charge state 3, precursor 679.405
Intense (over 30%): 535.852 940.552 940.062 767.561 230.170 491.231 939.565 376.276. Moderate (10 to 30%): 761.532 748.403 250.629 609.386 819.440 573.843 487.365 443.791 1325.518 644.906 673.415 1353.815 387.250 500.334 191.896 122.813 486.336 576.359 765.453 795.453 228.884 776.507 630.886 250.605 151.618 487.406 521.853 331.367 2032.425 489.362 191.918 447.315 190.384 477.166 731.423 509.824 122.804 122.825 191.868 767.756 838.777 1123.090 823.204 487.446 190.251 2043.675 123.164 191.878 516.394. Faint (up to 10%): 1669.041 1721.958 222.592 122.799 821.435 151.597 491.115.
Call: (tmt)-GK(tmt)EILAFAGDEAK(tmt), secure, 99%
Explained intensity: 32%
Bond coverage: 10 of 12
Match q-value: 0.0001
Neutral mass: 2035.193 Da
Order not shown by the fragments: G1-E3
Ions assigned: 230.170 (whole tag) | 376.276 (y1) | 387.250 (b3++) | 443.791 (b4++) | 447.315 (y2) | 500.334 (b5++) | 535.852 (b6++) | 576.359 (y3) | 609.386 (b7++) | 644.906 (b8++) | 673.415 (b9++) | 748.403 (y5) | 795.453 (b11++) | 819.440 (y6)

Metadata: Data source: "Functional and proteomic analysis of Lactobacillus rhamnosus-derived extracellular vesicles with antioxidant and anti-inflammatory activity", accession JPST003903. The analysed material came from Lacticaseibacillus rhamnosus. Recorded for this sample: strain: BS-Pro-8 (KCTC 15876BP); material: bacterial vesicles (extracellular vesicles and cell-derived vesicles, pooled); method: TMT 6-plex, nano-LC C18, Orbitrap Exploris 480; tmt channels: extracellular vesicles and cell-derived vesicles. Proteolysis: trypsin. How were the ions fragmented? By HCD.